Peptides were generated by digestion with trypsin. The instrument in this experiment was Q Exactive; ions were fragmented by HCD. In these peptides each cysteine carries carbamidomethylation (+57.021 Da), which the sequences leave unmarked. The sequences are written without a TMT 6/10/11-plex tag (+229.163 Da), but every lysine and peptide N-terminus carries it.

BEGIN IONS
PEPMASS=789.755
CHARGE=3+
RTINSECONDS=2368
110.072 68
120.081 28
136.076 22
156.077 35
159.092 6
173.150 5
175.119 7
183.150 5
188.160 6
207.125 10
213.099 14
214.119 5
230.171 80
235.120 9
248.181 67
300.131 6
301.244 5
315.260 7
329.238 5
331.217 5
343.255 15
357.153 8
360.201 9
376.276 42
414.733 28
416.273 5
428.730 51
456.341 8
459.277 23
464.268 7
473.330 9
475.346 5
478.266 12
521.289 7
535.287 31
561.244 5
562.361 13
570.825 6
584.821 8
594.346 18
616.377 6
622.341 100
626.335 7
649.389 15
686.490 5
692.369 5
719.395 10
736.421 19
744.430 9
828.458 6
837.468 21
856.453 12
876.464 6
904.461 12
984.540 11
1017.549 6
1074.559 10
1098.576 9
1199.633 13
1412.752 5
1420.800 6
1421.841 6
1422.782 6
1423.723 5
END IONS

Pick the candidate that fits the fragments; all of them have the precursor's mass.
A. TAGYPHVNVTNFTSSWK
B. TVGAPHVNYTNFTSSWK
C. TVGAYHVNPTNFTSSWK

Select A (TAGYPHVNVTNFTSSWK). b and y ions matched: 19 for A, 11 for B and 11 for C.

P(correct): 0.99
Marked peaks:
ion	m/z
immonium H	110.07
immonium F	120.08
immonium Y	136.08
immonium W	159.09
int(PH-CO)	207.13
int(VN)	214.12
intact tag	230.17
int(PH)	235.12
b1	331.22
y4-NH3²⁺	360.20
y1	376.28
b6²⁺	428.73
b3	459.28
b7²⁺	478.27
b8²⁺	535.29
y2	562.36
b9²⁺	584.82
a4	594.35
b4	622.34
b10-H2O²⁺	626.34
y3	649.39
b11²⁺	692.37
b5	719.40
y4	736.42
a6	828.46
y5	837.47
b6	856.45
y6	984.54
y7	1098.58
y8	1199.63
y10	1412.75